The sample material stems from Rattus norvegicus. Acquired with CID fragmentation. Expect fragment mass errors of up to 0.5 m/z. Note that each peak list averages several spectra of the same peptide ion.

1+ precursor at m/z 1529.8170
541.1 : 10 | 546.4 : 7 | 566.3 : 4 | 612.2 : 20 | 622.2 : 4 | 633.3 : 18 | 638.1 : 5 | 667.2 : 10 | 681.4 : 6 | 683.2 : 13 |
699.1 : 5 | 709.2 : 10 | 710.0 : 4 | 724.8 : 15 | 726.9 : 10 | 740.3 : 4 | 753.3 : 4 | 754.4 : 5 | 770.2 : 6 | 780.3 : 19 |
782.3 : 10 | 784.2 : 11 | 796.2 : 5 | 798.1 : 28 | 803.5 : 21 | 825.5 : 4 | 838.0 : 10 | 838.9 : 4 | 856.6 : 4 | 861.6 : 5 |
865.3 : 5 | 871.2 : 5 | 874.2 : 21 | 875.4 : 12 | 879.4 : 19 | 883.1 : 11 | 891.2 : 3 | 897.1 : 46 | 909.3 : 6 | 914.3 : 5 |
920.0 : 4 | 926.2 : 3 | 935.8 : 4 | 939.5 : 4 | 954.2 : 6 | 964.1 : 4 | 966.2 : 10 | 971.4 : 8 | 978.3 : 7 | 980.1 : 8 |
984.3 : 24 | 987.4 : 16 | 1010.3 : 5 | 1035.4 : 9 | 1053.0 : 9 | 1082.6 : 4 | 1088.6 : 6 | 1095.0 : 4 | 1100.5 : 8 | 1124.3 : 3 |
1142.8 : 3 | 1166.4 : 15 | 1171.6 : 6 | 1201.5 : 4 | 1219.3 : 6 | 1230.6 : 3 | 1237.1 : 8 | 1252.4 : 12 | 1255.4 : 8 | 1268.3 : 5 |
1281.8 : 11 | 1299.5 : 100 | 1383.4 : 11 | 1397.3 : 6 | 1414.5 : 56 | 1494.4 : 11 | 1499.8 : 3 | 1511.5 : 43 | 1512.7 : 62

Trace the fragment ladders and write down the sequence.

For precursor m/z 1529.8170 and charge 1+: neutral mass 1528.810 Da.

We read the y series from the C-terminus, starting from water plus a proton (19.018):
y(n) 633.3: +614.3 = an unread stretch
y(n) 874.2: +240.9 = a mass that would fit K/Q + L/I
y(n) 987.4: +113.2 = L/I
y(n) 1100.5: +113.1 = L/I
y(n) 1299.5: +199.0 = a mass that would fit A + K/Q
y(n) 1414.5: +115.0 = D
Taking the last y ion from MH+ leaves 115.3 = D

b ladder as read from the N-terminus, with a proton (1.007) as the base:
b(n) 798.1: +797.1 = an unread stretch
b(n) 897.1: +99.0 = V
b(n) 984.3: +87.2 = S
b(n) 1255.4: +271.1 = a mass that would fit D + R
b(n) 1383.4: +128.0 = K/Q
The whole peptide (MH+ - H2O) lies 128.4 above the last b ion, matching K/Q

From b 798.1, y 874.2 and the neutral mass: 141.5 = an unread stretch

From these steps alone: DD<199.0>LL<141.5>VS<271.1>(K/Q)(K/Q). L stands for leucine or isoleucine, which have the same mass.

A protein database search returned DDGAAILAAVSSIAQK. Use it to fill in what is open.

GAA accounts for the 199.0 gap (calc. 199.096).
AA accounts for the 141.5 gap (calc. 142.074).
SIA accounts for the 271.1 gap (calc. 271.153).
The peptide's calculated mass is 1528.810 Da.

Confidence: 99%
Labelled peaks:
- y6, 633.3
- b8-H2O, 709.2
- b9-H2O, 780.3
- b9, 798.1
- y9, 874.2
- b10-H2O, 879.4
- b10, 897.1
- b11-H2O, 966.2
- b11, 984.3
- y10, 987.4
- y11, 1100.5
- b13-H2O, 1166.4
- b14, 1255.4
- y14, 1299.5
- b15, 1383.4
- y15, 1414.5
- precursor-H2O, 1511.5